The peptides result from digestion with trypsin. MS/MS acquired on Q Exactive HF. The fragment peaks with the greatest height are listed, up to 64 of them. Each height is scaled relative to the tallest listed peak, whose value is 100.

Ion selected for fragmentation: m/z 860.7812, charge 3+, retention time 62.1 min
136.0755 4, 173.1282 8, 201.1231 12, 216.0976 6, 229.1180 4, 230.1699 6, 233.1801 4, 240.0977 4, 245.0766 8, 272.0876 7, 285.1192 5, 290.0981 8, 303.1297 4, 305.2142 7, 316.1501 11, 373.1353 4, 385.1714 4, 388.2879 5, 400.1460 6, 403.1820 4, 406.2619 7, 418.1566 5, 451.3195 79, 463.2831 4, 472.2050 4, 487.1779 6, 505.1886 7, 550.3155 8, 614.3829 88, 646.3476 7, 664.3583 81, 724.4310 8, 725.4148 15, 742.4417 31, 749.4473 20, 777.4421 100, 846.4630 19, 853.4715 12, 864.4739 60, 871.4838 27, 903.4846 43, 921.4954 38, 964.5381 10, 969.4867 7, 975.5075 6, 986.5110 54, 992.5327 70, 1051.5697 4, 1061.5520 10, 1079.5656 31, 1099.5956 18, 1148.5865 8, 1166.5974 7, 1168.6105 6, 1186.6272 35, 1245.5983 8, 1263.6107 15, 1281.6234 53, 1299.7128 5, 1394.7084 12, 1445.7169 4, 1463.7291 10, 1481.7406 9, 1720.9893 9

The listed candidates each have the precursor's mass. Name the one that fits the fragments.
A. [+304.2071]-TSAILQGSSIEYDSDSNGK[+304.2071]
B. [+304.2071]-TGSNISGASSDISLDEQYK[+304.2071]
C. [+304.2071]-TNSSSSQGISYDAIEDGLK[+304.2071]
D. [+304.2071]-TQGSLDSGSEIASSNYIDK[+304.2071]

Choice B ([+304.2071]-TGSNISGASSDISLDEQYK[+304.2071]). How many b and y ions does each candidate match? 2 for A, 21 for B, 4 for C and 2 for D.

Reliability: 0.99
Ion assignments: b5 777.4421, y2 614.3829, b4 664.3583, y1 451.3195, b8 992.5327, b6 864.4739, y5 986.5110, b11 1281.6234, b7-H2O 903.4846, b7 921.4954, y7 1186.6272, y3 742.4417, b9 1079.5656, y4 871.4838, a5 749.4473, b6-H2O 846.4630, y6 1099.5956, b11-H2O 1263.6107, y3-NH3 725.4148, y4-H2O 853.4715, b12 1394.7084, internal IS 201.1231, internal SDI 316.1501, a8 964.5381, b9-H2O 1061.5520, b13-H2O 1463.7291, b13 1481.7406, internal DE 245.0766, b3 550.3155, internal SSD 290.0981, y3-H2O 724.4310, b10-H2O 1148.5865, internal IS-CO 173.1282, b1 406.2619, cleaved tag 305.2142, b4-H2O 646.3476, internal SSD-H2O 272.0876, y5-NH3 969.4867, b10 1166.5974, y7-H2O 1168.6105, internal SGA 216.0976, b8-NH3 975.5075, y8 1299.7128, internal DEQ 373.1353, b2 463.2831, a9 1051.5697, internal SGAS 303.1297, internal SSDI 403.1820, immonium Y 136.0755, internal DI 229.1180